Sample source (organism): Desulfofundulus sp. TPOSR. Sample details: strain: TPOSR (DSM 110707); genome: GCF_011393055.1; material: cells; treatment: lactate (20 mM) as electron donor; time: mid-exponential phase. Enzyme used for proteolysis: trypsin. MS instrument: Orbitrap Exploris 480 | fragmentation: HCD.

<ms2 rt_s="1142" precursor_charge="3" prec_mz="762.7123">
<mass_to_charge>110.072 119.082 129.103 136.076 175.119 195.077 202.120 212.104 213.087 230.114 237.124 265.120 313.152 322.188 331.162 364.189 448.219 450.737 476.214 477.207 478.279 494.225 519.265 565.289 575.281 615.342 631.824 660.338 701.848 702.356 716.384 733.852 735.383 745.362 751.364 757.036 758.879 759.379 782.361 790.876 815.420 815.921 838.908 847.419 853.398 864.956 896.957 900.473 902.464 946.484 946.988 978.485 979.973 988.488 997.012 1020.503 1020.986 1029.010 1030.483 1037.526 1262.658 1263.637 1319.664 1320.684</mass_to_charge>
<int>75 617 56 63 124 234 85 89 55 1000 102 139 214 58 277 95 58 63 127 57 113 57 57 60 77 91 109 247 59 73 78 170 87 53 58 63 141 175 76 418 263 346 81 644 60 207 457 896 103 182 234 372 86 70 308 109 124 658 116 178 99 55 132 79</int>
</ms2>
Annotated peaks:
- 230.114: b2
- 900.473: y8
- 1029.010: y18++
- 847.419: y15++
- 896.957: y16++
- 790.876: y14++
- 978.485: y17++
- 815.921: y15-CH4SO++ isotope
- 997.012: y18-CH4SO++
- 331.162: b3
- 815.420: y15-CH4SO++
- 660.338: y12++
- 946.988: y17-CH4SO++ isotope
- 313.152: b3-H2O
- 864.956: y16-CH4SO++
- 946.484: y17-CH4SO++
- 1037.526: y9
- 759.379: y14-CH4SO++ isotope
- 733.852: y13++
- 758.879: y14-CH4SO++
- 265.120: int. TY
- 1319.664: y12
- 476.214: b4-H2O
- 175.119: y1
- 478.279: y4
- 1020.503: y9-NH3
- 631.824: y11++
- 237.124: int. TY-CO
- 1262.658: y11
- 364.189: int. TYV
- 615.342: y5
- 212.104: b2-H2O
- 202.120: a2
- 838.908: y15-NH3++
- 716.384: y6
- 575.281: b5-H2O
- 782.361: y14-NH3++
- 110.072: immonium H
- 136.076: immonium Y
- 757.036: precursor-NH3+++
- 450.737: y8++
- 322.188: y2
- 519.265: y9++
- 477.207: b4-NH3
- 494.225: b4
- 213.087: b2-NH3
Proposed peptides:
* TQTYVLNM(ox)GPQHPSTHGVFR: 99%
Monoisotopic mass: 2285.1011 Da
Precursor error: +6.1 ppm
Cleavages seen: 15 of 19
Precursor neutral mass: 2285.115 Da
Residues the ladder does not order: T1-Q2, P10-Q11, P13-S14, G17-V18